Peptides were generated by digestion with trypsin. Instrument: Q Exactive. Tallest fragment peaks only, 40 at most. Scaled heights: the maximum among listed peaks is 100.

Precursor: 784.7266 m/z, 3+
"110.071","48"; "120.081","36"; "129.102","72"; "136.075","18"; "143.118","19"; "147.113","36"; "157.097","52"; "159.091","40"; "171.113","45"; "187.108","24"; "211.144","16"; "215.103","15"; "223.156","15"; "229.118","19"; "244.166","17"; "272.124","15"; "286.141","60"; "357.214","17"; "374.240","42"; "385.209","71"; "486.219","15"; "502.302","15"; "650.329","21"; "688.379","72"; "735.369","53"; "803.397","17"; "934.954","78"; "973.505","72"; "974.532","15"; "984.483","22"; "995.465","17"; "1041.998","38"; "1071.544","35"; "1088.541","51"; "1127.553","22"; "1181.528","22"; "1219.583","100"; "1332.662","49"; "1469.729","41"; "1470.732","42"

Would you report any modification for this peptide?
No, none to report.

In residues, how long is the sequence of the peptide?
A total of 22 residues.

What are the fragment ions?
147.113  y1 +K
374.240  y4 +GAV
502.302  y5 +Q
688.379  y6 +W
803.397  y7 +D
973.505  y9 +GL
1088.541  y10 +D
1219.583  y11 +M
1332.662  y12 +L
1469.729  y13 +H
735.369  y13^2
934.954  y17^2
984.483  y18^2 +V
1041.998  y19^2 +D
157.097  b2 +VG
385.209  b4 +LD
357.214  y4-17
129.102  a2
143.118  int(GL-28)
171.113  int(GL)
187.108  int(DV-28)
215.103  int(DV)
229.118  int(LD)
272.124  int(AEA)
286.141  int(GLD)
110.071  immonium H
159.091  immonium W
1470.732  y13 isotope

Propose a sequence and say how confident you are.
VGLDVAEAQHLMDGLDWQGAVK, firm, 99%

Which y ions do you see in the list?
y1, y4, y5, y6, y7, y9, y10, y11, y12, y13, y17, y18 and y19.